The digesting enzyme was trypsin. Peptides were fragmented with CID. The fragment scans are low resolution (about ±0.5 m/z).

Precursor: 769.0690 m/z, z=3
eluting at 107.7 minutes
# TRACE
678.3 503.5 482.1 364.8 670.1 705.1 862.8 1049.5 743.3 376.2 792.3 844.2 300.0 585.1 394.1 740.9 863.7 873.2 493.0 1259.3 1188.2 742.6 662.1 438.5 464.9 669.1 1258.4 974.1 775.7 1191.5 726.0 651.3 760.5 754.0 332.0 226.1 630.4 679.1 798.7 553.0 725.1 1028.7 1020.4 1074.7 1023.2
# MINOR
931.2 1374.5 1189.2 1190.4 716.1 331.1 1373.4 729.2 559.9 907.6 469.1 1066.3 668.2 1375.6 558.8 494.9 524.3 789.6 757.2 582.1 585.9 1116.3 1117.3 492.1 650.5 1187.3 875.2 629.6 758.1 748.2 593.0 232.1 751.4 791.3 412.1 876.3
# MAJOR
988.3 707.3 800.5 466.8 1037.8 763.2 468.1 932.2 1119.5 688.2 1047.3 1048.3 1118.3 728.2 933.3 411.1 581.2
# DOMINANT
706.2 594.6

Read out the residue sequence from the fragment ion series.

The 3+ precursor ion, m/z 769.0690, has neutral mass 2304.185 Da.

y fragments, read from the C-terminus, starting with one water and one proton (19.018):
y 331.1: +312.1 = possibly R + R
y 468.1: +137.0 = H
y 581.2: +113.1 = L/I
y 728.2: +147.0 = F
y 875.2: +147.0 = F
y 932.2: +57.0 = G
y 1047.3: +115.1 = D
y 1118.3: +71.0 = A
y 1189.2: +70.9 = A
y 1374.5: +185.3 = possibly A + N, or G + Q (order not shown)
From the final y ion to the whole peptide (MH+): 930.7 = a gap, not read here

b ladder as read from the N-terminus, with a proton (1.007) as the base:
b2 492.1: +491.1 = possibly D + F, or D + M(+15.99), or M + M, or V + Y, after taking off the terminal +229.16 (order not shown)
b3 593.0: +100.9 = T
b4 706.2: +113.2 = L/I
b6 931.2: +225.0 = possibly P + Q (order not shown)
b7 988.3: +57.1 = G
b8 1116.3: +128.0 = Q
b9 1187.3: +71.0 = A
b10 1258.4: +71.1 = A
b11 1373.4: +115.0 = D

So far the sequence reads {491.1}TL{225.0}GQAADGFFLH{312.1}, with masses in place of the unread parts. L = Leu or Ile.

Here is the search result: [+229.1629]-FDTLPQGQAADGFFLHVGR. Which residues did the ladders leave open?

[+229.1629]-FD weighs 491.258, for the gap of 491.1.
PQ weighs 225.111, for the gap of 225.0.
VGR weighs 312.191, for the gap of 312.1.
Calculated mass 2304.185 Da; observed 2304.185 Da.

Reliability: 0.99
Annotation: {"331.1": "y3", "466.8": "y8 2+", "468.1": "y4", "469.1": "y4 iso1", "492.1": "b2", "524.3": "y9 2+", "559.9": "y10 2+", "581.2": "y5", "582.1": "y5 iso1", "593.0": "b3", "594.6": "b9 2+", "688.2": "b4-H2O or y13 2+", "706.2": "b4", "707.3": "b4 iso1", "716.1": "b12 2+", "728.2": "y6", "729.2": "y6 iso1", "763.2": "p-H2O 3+", "800.5": "y15 2+", "875.2": "y7", "907.6": "y17 2+", "931.2": "b6", "932.2": "y8", "933.3": "y8 iso1", "988.3": "b7", "1037.8": "b17 2+", "1047.3": "y9", "1116.3": "b8", "1117.3": "b8 iso1", "1118.3": "y10", "1187.3": "b9", "1188.2": "b9 iso1", "1189.2": "y11", "1258.4": "b10", "1373.4": "b11", "1374.5": "y13", "1375.6": "y13 iso1"}